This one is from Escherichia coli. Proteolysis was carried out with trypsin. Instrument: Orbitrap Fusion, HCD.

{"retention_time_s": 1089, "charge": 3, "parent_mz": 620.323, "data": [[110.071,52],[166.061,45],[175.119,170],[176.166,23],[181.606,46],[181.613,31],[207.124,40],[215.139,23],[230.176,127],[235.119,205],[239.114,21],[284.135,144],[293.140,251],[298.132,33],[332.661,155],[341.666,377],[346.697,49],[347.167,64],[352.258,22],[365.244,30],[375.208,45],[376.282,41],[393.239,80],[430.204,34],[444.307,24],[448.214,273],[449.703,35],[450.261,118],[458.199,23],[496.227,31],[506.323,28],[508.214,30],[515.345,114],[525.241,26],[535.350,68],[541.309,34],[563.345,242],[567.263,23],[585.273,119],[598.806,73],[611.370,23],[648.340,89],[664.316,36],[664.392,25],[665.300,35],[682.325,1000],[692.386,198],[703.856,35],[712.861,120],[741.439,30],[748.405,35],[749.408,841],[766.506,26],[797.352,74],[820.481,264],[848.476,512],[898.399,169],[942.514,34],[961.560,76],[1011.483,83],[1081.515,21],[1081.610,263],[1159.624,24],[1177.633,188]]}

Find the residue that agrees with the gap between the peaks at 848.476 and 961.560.
A difference of 113.084 is observed; it matches leucine or isoleucine (L/I), residue mass 113.084.

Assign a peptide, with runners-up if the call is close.
(tmt)-YGLEGVITDPHTGDR (0.99)

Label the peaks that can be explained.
[(110.07, "Imm-H"), (175.12, "y(1)"), (207.12, "PH-CO internal"), (215.14, "IT internal"), (235.12, "PH internal"), (239.11, "HT internal"), (284.14, "y(5)-H2O^2+"), (293.14, "y(5)^2+"), (332.66, "y(6)-H2O^2+"), (341.67, "y(6)^2+"), (347.17, "y(3)"), (430.20, "y(4)-H2O"), (448.21, "y(4)"), (449.70, "y(8)^2+"), (508.21, "PHTGD internal"), (567.26, "y(5)-H2O"), (585.27, "y(5)"), (664.32, "y(6)-H2O"), (665.30, "y(6)-NH3"), (682.33, "y(6)"), (692.39, "b(4)"), (749.41, "b(5)"), (797.35, "y(7)"), (820.48, "a(6)"), (848.48, "b(6)"), (898.40, "y(8)"), (961.56, "b(7)"), (1011.48, "y(9)"), (1159.62, "b(9)-H2O"), (1177.63, "b(9)")]

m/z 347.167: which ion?
That's y(3) at m/z 347.167, in other words the last 3 residues (GDR), charge 1+.